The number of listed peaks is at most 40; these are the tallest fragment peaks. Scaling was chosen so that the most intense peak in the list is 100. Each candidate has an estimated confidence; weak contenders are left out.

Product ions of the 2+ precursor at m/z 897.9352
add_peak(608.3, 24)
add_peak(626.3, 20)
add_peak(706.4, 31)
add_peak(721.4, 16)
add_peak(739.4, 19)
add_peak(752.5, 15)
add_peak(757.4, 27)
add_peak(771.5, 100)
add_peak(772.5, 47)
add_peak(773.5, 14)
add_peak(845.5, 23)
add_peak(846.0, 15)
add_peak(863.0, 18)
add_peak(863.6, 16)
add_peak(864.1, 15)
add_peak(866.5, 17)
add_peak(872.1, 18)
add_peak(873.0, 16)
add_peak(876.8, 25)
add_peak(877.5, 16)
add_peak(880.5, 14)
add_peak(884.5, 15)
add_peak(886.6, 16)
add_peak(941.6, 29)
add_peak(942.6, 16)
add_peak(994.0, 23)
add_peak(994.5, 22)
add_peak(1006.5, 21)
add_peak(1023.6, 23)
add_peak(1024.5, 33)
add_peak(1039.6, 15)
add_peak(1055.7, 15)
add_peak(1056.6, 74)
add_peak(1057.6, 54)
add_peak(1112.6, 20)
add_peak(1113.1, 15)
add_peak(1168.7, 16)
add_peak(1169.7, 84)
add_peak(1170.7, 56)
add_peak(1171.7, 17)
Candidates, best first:
- YEM(+15.99)SVIN(+0.98)GLPEEGLAR, probability 0.85
Modifications: oxidation on M3 and deamidation on N7
Theoretical neutral mass: 1793.8506 Da
Explained intensity: 60%
Cleavages seen: 5 of 15
Observed mass: 1793.856 Da
Interpreted peaks:
add_peak(608.3, 24) b5-H2O
add_peak(626.3, 20) b5
add_peak(706.4, 31) n/a
add_peak(721.4, 16) b6-H2O
add_peak(739.4, 19) b6
add_peak(752.5, 15) n/a
add_peak(757.4, 27) n/a
add_peak(771.5, 100) y7
add_peak(772.5, 47) y7 13C
add_peak(773.5, 14) n/a
add_peak(845.5, 23) n/a
add_peak(846.0, 15) n/a
add_peak(863.0, 18) n/a
add_peak(863.6, 16) n/a
add_peak(864.1, 15) n/a
add_peak(866.5, 17) y8-H2O
add_peak(872.1, 18) n/a
add_peak(873.0, 16) n/a
add_peak(876.8, 25) n/a
add_peak(877.5, 16) n/a
add_peak(880.5, 14) n/a
add_peak(884.5, 15) y8
add_peak(886.6, 16) n/a
add_peak(941.6, 29) y9
add_peak(942.6, 16) y9 13C
add_peak(994.0, 23) n/a
add_peak(994.5, 22) n/a
add_peak(1006.5, 21) b9-H2O
add_peak(1023.6, 23) n/a
add_peak(1024.5, 33) b9
add_peak(1039.6, 15) y10-NH3
add_peak(1055.7, 15) n/a
add_peak(1056.6, 74) y10
add_peak(1057.6, 54) y10 13C
add_peak(1112.6, 20) n/a
add_peak(1113.1, 15) n/a
add_peak(1168.7, 16) n/a
add_peak(1169.7, 84) y11
add_peak(1170.7, 56) y11 13C
add_peak(1171.7, 17) n/a

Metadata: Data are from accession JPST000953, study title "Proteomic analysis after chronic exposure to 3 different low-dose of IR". Recorded for this sample: organism: Oryzias latipes; material: whole body. The proteins had been digested by trypsin. Fragment tolerance: 0.5 m/z.